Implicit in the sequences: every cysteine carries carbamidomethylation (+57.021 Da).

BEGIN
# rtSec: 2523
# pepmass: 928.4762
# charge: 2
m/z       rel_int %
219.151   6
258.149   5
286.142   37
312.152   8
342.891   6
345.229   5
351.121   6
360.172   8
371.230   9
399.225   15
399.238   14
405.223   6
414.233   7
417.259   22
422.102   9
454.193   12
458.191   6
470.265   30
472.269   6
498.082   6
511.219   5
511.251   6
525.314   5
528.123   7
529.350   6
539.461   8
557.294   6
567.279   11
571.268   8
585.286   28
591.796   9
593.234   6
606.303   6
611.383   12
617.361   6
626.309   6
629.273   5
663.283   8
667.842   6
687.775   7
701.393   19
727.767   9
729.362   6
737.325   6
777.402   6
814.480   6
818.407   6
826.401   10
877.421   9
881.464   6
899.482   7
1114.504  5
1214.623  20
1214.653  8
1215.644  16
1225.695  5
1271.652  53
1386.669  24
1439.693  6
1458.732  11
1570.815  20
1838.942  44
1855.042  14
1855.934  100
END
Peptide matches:
1) GDIIADGPSTDLGDLALGR, probability 0.99
Modifications: none
Theoretical neutral mass: 1854.9323 Da
Error: +3.0 ppm
Backbone bonds with an ion: 10 of 18
From protein: DNA-directed RNA polymerase subunit beta (rpoB, Q57CP8)
Position in protein: 789-807
Organism: Brucella abortus
Measured neutral mass: 1854.938 Da
Order not fixed by the main ion series: G1-I3, P8-S9, T10-D11, G13-D14, L15-A16, L17-R19
Peak identities: y3+ = 345.229, y5+ = 529.350, y7+ = 701.393, y8+ = 814.480, y12+ = 1214.623, y13+ = 1271.652, y14+ = 1386.669, y15++ = 729.362, y16+ = 1570.815, b3+ = 286.142, b4+ = 399.225, b5+ = 470.265, b6+ = 585.286, b9+ = 826.401, y4-NH3+ = 399.238, y15-H2O+ = 1439.693, y16-NH3++ = 777.402, b6-H2O+ = 567.279, a3+ = 258.149, a4+ = 371.230, a6+ = 557.294, parent+ = 1855.934

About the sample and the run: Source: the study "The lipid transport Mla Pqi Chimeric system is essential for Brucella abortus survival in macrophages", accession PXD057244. Species of origin: Brucella abortus. Sample conditions: material: cell lysate; extract: Strep-tag affinity pull-down of MpcA (MagStrep XT beads). Protein digestion was performed with trypsin. The instrument in this experiment was timsTOF Pro.